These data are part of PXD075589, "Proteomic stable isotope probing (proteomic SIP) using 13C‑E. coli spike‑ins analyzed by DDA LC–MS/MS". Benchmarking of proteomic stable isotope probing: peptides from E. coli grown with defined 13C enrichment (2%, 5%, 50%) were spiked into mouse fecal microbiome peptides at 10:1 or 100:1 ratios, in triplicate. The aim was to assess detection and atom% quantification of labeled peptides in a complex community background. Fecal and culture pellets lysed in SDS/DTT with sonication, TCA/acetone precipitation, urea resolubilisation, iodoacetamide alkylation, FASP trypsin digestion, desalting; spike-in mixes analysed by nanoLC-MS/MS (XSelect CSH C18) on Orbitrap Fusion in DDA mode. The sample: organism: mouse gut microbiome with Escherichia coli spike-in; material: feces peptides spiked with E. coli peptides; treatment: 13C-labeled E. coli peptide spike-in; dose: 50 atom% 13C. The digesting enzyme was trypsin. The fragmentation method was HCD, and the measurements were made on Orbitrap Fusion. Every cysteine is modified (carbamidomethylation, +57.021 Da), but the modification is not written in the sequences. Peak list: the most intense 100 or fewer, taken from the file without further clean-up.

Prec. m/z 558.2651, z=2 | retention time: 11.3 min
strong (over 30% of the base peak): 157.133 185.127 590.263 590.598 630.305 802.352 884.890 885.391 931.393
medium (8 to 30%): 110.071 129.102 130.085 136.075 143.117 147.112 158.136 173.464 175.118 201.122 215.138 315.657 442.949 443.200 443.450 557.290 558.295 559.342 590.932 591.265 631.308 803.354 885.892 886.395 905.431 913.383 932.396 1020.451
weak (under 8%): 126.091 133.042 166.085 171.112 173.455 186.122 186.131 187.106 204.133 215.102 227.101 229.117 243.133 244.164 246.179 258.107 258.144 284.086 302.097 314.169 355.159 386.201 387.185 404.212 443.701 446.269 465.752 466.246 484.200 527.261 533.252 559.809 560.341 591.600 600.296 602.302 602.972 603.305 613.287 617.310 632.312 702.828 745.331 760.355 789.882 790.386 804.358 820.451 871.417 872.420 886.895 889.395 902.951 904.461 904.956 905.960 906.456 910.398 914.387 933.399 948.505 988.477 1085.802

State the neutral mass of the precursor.
With 1.00728 as the proton mass, (m/z − 1.00728) × 2 = 1114.516 Da.

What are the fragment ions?
147.112 y1+, 404.212 y3+, 533.252 y4+, 630.305 y5+, 315.657 y5++, 745.331 y6+, 802.352 y7+, 931.393 y8+, 185.127 b2+, 314.169 b3+, 129.102 y1-H2O+, 130.085 y1-NH3+, 258.144 y2-H2O+, 386.201 y3-H2O+, 387.185 y3-NH3+, 913.383 y8-H2O+, 157.133 a2+, 215.138 int LE-CO, 227.101 int PE, 243.133 int LE, 258.107 int EQ, 284.086 int EGD-H2O, 302.097 int EGD, 355.159 int PEQ, 484.200 int PEQE, 158.136 a2+ 13C, 186.131 b2+ 13C, 631.308 y5+ 13C, 632.312 y5+ 13C2, 803.354 y7+ 13C, 804.358 y7+ 13C2, 914.387 y8-H2O+ 13C, 932.396 y8+ 13C, 933.399 y8+ 13C2

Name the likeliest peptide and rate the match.
ALEGDPEQEK [99%]

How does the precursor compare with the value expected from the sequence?
A theoretical m/z of 558.2644 puts the error at +1.3 ppm.

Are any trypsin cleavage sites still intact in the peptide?
Zero.

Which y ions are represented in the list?
y1, y3, y4, y5, y6, y7 and y8.

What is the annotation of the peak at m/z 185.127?
The ion at m/z 185.127 is b2+, corresponding to the first 2 residues (AL), charge 1+.